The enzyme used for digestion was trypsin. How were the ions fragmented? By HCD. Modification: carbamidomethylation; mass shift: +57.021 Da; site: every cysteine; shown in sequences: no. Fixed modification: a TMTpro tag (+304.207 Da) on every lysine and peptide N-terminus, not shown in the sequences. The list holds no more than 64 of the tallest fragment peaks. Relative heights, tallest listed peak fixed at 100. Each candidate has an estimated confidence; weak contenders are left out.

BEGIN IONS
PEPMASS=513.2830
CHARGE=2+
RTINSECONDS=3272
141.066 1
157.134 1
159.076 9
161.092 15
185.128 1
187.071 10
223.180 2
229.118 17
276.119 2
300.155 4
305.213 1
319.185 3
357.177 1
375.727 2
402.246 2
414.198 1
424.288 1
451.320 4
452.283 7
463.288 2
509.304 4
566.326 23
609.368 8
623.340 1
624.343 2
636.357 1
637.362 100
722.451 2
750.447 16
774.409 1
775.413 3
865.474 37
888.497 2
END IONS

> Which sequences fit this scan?
* FGGALDAA (confident)

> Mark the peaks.
637.362 [b4], 865.474 [b6], 566.326 [b3], 229.118 [internal LD], 750.447 [b5], 161.092 [y2], 187.071 [internal DA], 159.076 [internal DA-CO], 609.368 [a4], 452.283 [b1], 509.304 [b2], 300.155 [internal ALD], 722.451 [a5], 276.119 [y3], 157.134 [internal AL-CO], 424.288 [a1], 185.128 [internal AL], 305.213 [cleaved tag], 357.177 [internal GALD]